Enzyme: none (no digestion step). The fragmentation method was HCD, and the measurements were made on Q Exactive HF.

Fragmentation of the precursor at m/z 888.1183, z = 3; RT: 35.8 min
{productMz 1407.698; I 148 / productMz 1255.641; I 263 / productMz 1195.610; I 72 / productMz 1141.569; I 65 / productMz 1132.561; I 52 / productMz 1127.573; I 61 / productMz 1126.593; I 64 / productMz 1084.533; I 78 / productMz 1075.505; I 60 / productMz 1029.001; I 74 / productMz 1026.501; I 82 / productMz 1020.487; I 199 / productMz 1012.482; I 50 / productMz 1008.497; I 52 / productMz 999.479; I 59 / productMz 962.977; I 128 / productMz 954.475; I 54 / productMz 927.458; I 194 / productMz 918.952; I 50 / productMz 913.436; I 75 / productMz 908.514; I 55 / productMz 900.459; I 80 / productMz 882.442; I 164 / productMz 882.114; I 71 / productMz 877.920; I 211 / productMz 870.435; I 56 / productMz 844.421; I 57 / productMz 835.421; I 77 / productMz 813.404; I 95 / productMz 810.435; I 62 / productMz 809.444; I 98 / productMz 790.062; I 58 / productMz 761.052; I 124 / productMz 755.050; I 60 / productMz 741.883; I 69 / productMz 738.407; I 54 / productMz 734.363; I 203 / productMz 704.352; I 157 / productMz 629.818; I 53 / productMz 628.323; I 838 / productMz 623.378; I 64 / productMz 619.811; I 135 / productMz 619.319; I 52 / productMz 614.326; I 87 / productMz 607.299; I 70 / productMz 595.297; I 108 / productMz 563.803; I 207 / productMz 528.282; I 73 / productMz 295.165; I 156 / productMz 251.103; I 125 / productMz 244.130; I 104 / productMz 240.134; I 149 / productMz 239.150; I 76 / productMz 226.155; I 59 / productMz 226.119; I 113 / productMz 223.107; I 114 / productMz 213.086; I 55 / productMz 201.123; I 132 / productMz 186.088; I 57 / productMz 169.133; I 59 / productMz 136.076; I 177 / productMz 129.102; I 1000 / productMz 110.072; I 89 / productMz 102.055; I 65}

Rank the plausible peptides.
  KQKQREEQAEPDGTEVADKISYL (prob. 99%)

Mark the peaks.
y2 = 295.165, y5 = 623.378, y6 = 738.407, y7 = 809.444, y8 = 908.514, y11 = 1195.610, y13 = 1407.698, y13^2+ = 704.352, y19^2+ = 1075.505, b8^2+ = 528.282, b9 = 1126.593, b9^2+ = 563.803, b10 = 1255.641, b10^2+ = 628.323, b12^2+ = 734.363, b14^2+ = 813.404, b15^2+ = 877.920, b16^2+ = 927.458, b17^2+ = 962.977, b18^2+ = 1020.487, b19^2+ = 1084.533, b2-18 = 239.150, b2-17 = 240.134, b10-18^2+ = 619.319, b10-17^2+ = 619.811, b16-17^2+ = 918.952, b17-17^2+ = 954.475, b20-17^2+ = 1132.561, p-18^3+ = 882.114, p-17^3+ = 882.442, int IS = 201.123, int PD = 213.086, int SY-28 = 223.107, int DK = 244.130, int SY = 251.103, immonium E = 102.055, immonium Y = 136.076

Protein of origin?
Fast skeletal muscle myosin heavy chain isoform 2 (G0YU49), residues 367 to 389 (other genes whose proteins hold it: 5).

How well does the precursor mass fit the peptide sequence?
Taking 888.1155 as the calculated m/z, the error equals +3.2 ppm.

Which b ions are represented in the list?
b8, b9, b10, b12, b14, b15, b16, b17, b18 and b19.